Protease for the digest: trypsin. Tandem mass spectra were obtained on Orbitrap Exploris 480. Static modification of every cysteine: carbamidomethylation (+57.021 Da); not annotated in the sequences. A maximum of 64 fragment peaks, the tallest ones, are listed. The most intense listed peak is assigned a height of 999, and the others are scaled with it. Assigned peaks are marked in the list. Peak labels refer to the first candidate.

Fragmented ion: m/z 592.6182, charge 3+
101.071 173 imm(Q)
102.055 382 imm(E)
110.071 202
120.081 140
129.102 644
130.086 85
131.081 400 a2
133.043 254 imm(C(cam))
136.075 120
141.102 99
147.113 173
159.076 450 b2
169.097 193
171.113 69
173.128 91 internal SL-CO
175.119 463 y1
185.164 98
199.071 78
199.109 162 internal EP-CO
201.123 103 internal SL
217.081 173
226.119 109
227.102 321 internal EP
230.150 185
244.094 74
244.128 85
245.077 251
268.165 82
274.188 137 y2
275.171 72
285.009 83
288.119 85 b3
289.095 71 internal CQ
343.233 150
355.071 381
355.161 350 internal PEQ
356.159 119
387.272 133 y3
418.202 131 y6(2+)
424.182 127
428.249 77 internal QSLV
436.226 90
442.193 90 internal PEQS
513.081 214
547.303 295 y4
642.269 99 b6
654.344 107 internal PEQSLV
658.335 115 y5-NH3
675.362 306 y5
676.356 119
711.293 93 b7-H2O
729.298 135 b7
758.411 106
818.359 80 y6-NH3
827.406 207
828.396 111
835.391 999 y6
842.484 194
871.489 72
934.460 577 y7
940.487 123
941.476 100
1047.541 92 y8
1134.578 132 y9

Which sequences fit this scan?
SAEPEQSLVCQCLVR
Confidence: near certain, 99%

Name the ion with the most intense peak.
The ion y6 gives the peak at m/z 835.391; it corresponds to the last 6 residues (CQCLVR), charge 1+.

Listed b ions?
b2, b3, b6 and b7.